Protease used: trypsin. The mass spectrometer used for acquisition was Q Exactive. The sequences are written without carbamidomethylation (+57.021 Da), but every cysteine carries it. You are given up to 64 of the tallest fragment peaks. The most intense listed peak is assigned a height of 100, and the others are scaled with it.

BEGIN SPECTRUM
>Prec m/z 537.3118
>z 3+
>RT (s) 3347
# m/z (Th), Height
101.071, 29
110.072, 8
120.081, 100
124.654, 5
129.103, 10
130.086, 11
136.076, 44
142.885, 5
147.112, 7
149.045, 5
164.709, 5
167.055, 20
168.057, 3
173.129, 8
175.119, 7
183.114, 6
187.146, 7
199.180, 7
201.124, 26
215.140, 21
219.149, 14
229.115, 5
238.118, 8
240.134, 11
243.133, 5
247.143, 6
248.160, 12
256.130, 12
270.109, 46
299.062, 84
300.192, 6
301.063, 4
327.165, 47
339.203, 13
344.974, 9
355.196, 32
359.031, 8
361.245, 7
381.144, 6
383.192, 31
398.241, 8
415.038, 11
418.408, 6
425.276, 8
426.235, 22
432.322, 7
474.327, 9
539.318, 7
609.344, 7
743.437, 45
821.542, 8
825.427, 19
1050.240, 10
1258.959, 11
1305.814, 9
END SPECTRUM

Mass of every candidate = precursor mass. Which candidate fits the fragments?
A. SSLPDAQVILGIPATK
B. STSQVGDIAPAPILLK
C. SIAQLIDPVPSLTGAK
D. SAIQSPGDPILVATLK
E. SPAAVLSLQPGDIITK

Option E, SPAAVLSLQPGDIITK.

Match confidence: 0.99
Explained peaks:
147.112  y1
248.160  y2
361.245  y3
474.327  y4
743.437  y7
256.130  b3
327.165  b4
426.235  b5
539.318  b6
129.103  y1-H2O
130.086  y1-NH3
238.118  b3-H2O
398.241  a5
240.134  int PAA
270.109  int PGD
300.192  int VLS
339.203  int LQP
383.192  int PGDI
101.071  Imm-Q